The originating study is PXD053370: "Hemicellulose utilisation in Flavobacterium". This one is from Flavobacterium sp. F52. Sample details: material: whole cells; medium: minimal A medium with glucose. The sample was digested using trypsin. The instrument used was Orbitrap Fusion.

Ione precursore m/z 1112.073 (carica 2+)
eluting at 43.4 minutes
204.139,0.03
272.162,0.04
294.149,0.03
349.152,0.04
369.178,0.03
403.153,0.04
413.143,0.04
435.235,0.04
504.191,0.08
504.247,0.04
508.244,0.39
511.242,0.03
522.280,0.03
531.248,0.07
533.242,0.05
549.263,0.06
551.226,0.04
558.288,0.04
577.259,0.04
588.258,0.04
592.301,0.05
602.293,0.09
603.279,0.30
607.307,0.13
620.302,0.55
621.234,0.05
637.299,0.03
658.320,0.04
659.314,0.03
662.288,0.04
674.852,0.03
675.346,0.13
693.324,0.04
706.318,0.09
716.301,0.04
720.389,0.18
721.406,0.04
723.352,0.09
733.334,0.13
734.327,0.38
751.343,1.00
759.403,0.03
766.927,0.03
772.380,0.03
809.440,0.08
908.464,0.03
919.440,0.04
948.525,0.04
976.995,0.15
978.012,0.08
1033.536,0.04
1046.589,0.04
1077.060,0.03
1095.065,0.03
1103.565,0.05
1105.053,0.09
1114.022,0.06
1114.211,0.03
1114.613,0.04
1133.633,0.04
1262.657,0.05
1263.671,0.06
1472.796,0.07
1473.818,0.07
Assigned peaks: b_3 (272.162); y_2 (294.149); int. YNA (349.152); y_4 (508.244); b_5-H2O (531.248); b_5 (549.263); b_6-H2O (602.293); b_6-NH3 (603.279); y_5 (607.307); b_6 (620.302); y_6 (720.389); a_7 (723.352); b_7-H2O (733.334); b_7-NH3 (734.327); b_7 (751.343); y_9 (1046.589); prec-NH3++ (1103.565); y_10 (1133.633); y_11 (1262.657); y_11 iso1 (1263.671); y_13 (1472.796)
Proposed peptides:
- ASIYNAMPIESVQVLVDVM[Oxidation]K (prob. 99%)
Elemental formula: C98H163N23O31S2
Explained intensity: 64%
Backbone bonds with an ion: 11 of 19
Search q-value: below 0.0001
Protein: Phosphoserine aminotransferase (serC, A0A444VUA8)
Location: 331-350
Neutral mass: 2222.131 Da
Residues the ladder does not order: A1-I3, Y4-N5, P8-I9, V12-V14, D17-V18, M19-K20